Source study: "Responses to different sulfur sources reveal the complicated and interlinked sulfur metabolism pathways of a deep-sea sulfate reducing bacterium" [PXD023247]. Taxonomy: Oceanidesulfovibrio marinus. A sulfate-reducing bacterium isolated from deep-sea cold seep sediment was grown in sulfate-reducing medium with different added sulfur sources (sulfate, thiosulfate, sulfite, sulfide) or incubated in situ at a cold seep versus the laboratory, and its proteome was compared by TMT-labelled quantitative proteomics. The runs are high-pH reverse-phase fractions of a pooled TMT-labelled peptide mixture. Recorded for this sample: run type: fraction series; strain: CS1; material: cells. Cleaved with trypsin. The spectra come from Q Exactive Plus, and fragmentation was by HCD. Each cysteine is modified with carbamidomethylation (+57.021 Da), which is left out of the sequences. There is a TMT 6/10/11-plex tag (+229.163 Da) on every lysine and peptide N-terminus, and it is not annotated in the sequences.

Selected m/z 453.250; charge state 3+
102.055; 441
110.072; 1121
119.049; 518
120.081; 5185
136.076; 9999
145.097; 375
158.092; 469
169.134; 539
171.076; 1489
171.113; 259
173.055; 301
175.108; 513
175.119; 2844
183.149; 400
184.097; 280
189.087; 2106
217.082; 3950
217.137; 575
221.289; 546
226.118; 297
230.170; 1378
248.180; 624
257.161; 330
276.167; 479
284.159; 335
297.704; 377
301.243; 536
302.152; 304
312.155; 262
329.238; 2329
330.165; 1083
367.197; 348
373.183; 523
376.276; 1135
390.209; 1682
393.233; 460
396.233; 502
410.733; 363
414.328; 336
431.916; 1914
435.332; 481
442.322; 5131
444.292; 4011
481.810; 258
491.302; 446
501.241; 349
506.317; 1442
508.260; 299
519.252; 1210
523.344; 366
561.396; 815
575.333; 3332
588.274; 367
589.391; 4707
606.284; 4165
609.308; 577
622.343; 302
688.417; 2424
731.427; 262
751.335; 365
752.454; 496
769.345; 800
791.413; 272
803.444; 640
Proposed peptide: VLFYSENTR (firm)
PTMs: only the fixed ones | Bonds covered: 8 of 8 | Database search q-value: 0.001 | Observed mass: 1356.728 Da | Stretches of unproven order: none
Peaks accounted for: imm(E) 102.055, imm(F) 120.081, imm(Y) 136.076, y1-NH3 158.092, y1 175.119, internal-SE-CO 189.087, internal-SE 217.082, cleaved tag 230.170, y2 276.167, a1 301.243, b1 329.238, y3-NH3 373.183, y3 390.209, a2 414.328, b2 442.322, y4-H2O 501.241, y4 519.252, a3 561.396, y5-H2O 588.274, b3 589.391, y5 606.284, y6-H2O 751.335, b4 752.454, y6 769.345